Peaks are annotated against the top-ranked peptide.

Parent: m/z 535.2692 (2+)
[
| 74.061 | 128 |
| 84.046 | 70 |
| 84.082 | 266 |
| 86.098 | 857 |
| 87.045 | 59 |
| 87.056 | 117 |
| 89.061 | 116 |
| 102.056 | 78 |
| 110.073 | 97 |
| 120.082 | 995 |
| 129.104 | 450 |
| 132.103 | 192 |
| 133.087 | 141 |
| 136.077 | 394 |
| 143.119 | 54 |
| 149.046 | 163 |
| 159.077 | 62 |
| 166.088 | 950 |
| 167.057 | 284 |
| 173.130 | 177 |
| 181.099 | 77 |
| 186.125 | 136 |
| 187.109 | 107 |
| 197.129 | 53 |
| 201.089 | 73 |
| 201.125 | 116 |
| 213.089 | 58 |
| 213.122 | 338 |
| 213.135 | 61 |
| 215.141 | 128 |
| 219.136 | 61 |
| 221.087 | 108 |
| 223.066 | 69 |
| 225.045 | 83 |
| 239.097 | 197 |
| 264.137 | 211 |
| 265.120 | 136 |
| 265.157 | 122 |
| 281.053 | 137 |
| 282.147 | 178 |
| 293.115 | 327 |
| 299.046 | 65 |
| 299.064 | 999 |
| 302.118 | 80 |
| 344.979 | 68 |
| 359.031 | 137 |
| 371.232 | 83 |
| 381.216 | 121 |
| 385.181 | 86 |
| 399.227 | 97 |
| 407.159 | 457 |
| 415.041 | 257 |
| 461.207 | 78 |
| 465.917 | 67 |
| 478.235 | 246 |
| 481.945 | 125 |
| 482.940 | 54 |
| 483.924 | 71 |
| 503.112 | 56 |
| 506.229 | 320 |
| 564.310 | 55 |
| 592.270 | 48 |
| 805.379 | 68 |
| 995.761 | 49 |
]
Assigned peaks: y1 +F at 166.09, y2 +V at 265.16, y5 +PTT at 564.31, b2 +YE at 293.12, b3 +N at 407.16, b4 +V at 506.23, b7 +PTT at 805.38, a2 at 265.12, a4 at 478.24, internal VPTT at 399.23, immonium T at 74.06, immonium E-H2O at 84.05, immonium N at 87.06, immonium E at 102.06, immonium F at 120.08, immonium Y at 136.08
Top hit: YENVPTTVF (99%)
Modified residues: none | Molecular formula: C50H72N10O16 | Monoisotopic mass: 1068.5128 Da | Precursor error: +10.3 ppm | Share of listed intensity explained: 38% | Neutral mass: 1068.524 Da

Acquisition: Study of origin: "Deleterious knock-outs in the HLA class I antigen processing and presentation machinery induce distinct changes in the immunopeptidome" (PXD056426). The sample was obtained from Homo sapiens. Sample conditions: strain: HAP1; material: cultured cells; extract: HLA class I immunopeptides (W6/32 immunoprecipitation). These peptides were analyzed without prior protease digestion. Instrument and fragmentation method: Q Exactive HF, HCD.